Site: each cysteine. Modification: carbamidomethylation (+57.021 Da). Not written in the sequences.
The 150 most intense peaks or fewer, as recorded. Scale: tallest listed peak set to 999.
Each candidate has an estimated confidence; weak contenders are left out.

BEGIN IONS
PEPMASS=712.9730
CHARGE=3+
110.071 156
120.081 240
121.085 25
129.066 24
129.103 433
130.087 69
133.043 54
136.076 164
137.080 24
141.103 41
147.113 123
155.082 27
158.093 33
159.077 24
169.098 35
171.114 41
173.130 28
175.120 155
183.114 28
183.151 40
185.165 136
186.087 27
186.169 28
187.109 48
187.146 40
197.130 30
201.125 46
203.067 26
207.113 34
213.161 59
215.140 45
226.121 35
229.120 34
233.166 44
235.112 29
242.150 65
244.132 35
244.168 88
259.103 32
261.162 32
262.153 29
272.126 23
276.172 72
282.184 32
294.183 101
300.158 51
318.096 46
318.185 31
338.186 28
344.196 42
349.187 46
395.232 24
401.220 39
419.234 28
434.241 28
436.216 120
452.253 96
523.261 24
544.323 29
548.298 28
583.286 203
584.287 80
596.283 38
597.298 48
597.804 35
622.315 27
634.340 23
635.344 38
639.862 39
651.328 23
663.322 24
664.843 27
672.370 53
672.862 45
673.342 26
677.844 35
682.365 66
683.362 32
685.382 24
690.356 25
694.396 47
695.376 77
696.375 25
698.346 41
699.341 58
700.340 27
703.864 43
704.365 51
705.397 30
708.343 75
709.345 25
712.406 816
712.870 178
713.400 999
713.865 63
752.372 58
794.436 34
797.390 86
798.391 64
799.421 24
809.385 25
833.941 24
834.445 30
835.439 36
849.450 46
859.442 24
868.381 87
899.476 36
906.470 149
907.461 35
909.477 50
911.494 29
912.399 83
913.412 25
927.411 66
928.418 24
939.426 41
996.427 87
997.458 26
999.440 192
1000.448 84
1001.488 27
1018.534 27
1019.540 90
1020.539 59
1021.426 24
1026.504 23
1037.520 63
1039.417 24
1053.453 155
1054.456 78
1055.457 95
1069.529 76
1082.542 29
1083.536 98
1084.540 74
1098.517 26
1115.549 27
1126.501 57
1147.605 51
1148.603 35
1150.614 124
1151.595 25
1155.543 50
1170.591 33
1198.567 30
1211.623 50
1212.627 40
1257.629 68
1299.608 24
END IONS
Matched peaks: 175.120 y1+ +R, 262.153 y2+ +S, 349.187 y3+ +S, 436.216 y4+ +S, 583.286 y5+ +F, 682.365 y6+ +V, 797.390 y7+ +D, 912.399 y8+ +D, 999.440 y9+ +S, 1098.517 y10+ +V, 1155.543 y11+ +G, 1299.608 y13+ +GS, 272.126 b3+ +N[Deamidated]GV, 1039.417 b12+, 158.093 y1-NH3+, 244.132 a3+, 318.096 internal SDD, 120.081 imm(F), 121.085 imm(F) iso1, 584.287 y5+ iso1, 683.362 y6+ iso1, 798.391 y7+ iso1, 1000.448 y9+ iso1
Interpretation: N[Deamidated]GVGTSSSM[Oxidation]GSGVSDDVFSSSR (75%)

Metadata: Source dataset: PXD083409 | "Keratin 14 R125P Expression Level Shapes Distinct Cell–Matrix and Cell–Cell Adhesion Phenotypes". Taxon: Homo sapiens. The sample: material: integrin adhesion complexes from keratinocytes; time: 72 h culture; extract: DTBP-crosslinked integrin adhesion complex isolation, in-gel trypsin digestion. The protease used was trypsin. Analysis was carried out on Q Exactive HF.